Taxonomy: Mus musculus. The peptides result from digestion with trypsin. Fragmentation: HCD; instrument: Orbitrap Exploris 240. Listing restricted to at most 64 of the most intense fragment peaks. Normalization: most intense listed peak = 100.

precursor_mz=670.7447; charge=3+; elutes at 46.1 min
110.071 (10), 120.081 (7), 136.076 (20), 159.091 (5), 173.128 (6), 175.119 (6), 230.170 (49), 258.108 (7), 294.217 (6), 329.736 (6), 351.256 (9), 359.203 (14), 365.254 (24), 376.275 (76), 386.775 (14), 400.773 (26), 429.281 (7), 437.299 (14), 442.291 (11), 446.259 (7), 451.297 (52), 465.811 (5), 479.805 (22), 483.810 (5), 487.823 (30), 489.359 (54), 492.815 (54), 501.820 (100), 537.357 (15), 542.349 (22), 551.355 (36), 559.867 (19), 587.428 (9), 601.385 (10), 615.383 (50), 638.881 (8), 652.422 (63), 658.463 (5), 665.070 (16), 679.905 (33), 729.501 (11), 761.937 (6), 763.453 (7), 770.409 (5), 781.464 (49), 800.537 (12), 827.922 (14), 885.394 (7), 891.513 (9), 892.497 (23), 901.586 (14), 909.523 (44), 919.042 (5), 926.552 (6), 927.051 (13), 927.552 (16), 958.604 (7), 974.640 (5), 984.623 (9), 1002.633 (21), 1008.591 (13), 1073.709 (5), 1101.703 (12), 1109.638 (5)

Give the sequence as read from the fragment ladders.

From precursor m/z 670.7447 and charge 3+, the neutral mass comes to 2009.212 Da.

y ladder, read from the C-terminal end, beginning with water plus a proton (19.018):
y1 376.275: +357.257 = K(+229.16)
y2 489.359: +113.084 = L/I
y3 652.422: +163.063 = Y
y4 781.464: +129.042 = E
y5 909.523: +128.059 = Q
y6 1008.591: +99.068 = V
y7 1109.638: +101.047 = T
From the final y ion to the full peptide (MH+): 900.58 = residues left unassigned

The b ladder begins at 1.007 (a proton) and is read from the N-terminus:
b1 587.428: +586.421 = K(+229.16) with the terminal +229.16
b2 658.463: +71.035 = A
b3 729.501: +71.038 = A
b4 800.537: +71.036 = A
b5 901.586: +101.049 = T
b6 1002.633: +101.047 = T
b7 1101.703: +99.070 = V

The match is [TMT6plex]-K[TMT6plex]AAATTVQEYLK[TMT6plex] (calculated mass 2009.213 Da). Caveat: nothing in these steps tells L from I.

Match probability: 99%
Interpreted peaks: imm Y (136.076); cleaved tag (230.170); int QE (258.108); b1^2+ (294.217); b2^2+ (329.736); b3^2+ (365.254); y1 (376.275); b4^2+ (400.773); b5-H2O^2+ (442.291); y5-H2O^2+ (446.259); b5^2+ (451.297); y2 (489.359); b6-H2O^2+ (492.815); b6^2+ (501.820); b7-H2O^2+ (542.349); b7^2+ (551.355); b1 (587.428); b8^2+ (615.383); y3 (652.422); b2 (658.463); p-NH3^3+ (665.070); b9^2+ (679.905); b3 (729.501); y4-H2O (763.453); y4 (781.464); b4 (800.537); y5-H2O (891.513); y5-NH3 (892.497); b5 (901.586); y5 (909.523); a6 (974.640); b6-H2O (984.623); b6 (1002.633); y6 (1008.591); a7 (1073.709); b7 (1101.703); y7 (1109.638)